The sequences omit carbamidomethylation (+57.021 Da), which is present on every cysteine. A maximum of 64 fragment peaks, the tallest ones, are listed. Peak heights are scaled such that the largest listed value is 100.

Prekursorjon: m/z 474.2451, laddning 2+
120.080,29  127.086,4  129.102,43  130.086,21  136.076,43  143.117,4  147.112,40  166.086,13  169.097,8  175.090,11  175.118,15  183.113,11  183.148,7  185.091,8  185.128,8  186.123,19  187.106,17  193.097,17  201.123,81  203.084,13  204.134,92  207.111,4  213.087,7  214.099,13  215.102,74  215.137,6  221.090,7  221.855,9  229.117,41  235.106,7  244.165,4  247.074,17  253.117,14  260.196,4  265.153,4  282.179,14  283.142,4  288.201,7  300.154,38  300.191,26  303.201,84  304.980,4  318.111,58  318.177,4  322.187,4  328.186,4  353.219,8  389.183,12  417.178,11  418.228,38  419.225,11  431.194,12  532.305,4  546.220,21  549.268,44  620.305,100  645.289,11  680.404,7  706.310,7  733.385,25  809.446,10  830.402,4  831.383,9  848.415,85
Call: VN(deam)LAMDVGK 99%
Modified residues: deamidation on N2
Formula: C40H70N10O14S
Calculated mass: 946.4794 Da
Matched intensity: 74%
Precursor neutral mass: 946.476 Da
Order not fixed by the main ion series: none
Fragment assignments: y1-H2O 129.102 | y1-NH3 130.086 | y1 147.112 | internal-AM-CO 175.090 | internal-LA 185.128 | y2-H2O 186.123 | a2 187.106 | internal-N(deam)L-CO 201.123 | internal-AM 203.084 | y2 204.134 | b2 215.102 | internal-N(deam)L 229.117 | internal-MD 247.074 | internal-N(deam)LA 300.154 | a3 300.191 | y3 303.201 | internal-AMD 318.111 | b3 328.186 | internal-AMDV 417.178 | y4 418.228 | internal-N(deam)LAM 431.194 | y5 549.268 | y6 620.305 | b6 645.289 | y7 733.385 | y8-H2O 830.402 | y8-NH3 831.383 | y8 848.415

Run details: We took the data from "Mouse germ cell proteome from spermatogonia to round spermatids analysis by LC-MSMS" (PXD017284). Taxon: Mus musculus. Sample details: material: male germ cells; fraction: fraction 1. enzyme=trypsin. Fragmentation: HCD; instrument: Q Exactive HF.